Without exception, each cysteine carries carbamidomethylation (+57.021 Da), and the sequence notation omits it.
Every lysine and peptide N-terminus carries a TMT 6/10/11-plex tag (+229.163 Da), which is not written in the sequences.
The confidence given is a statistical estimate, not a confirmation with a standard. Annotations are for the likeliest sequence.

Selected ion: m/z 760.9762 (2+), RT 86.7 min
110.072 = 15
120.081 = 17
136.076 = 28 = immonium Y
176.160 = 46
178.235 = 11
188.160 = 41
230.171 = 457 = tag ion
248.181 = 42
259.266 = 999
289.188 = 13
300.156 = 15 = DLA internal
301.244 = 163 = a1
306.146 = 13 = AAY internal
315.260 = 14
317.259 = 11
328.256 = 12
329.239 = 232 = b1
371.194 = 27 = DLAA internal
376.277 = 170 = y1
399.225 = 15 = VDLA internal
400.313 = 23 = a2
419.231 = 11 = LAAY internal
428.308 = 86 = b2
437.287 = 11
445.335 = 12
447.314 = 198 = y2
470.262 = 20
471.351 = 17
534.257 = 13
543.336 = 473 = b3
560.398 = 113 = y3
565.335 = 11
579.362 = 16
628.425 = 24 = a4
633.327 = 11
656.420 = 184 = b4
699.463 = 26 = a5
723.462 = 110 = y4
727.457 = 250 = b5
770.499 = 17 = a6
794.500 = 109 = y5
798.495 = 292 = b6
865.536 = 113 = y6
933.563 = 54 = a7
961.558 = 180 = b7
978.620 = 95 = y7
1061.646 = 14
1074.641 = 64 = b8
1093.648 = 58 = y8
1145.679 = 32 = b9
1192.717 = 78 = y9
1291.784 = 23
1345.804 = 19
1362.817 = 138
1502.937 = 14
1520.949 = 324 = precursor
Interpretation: VVDLAAYIAK, very high
Modified residues: only the fixed ones; Error: -0.1 ppm; Matched intensity: 72%; Protein's organism: Bacillus subtilis; Measured neutral mass: 1519.938 Da; Residues the ladder does not order: none

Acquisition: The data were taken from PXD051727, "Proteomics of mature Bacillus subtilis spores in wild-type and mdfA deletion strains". The biological material was derived from Bacillus subtilis PY79. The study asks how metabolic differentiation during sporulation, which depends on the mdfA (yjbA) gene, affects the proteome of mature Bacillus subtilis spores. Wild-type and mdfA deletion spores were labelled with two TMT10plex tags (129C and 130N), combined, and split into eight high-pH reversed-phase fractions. Recorded for this sample: strain: PY79; material: mature spores; extract: high pH reversed-phase peptide fraction; fraction: 6. Proteins were subjected to digestion with trypsin. MS/MS acquired on Orbitrap Fusion.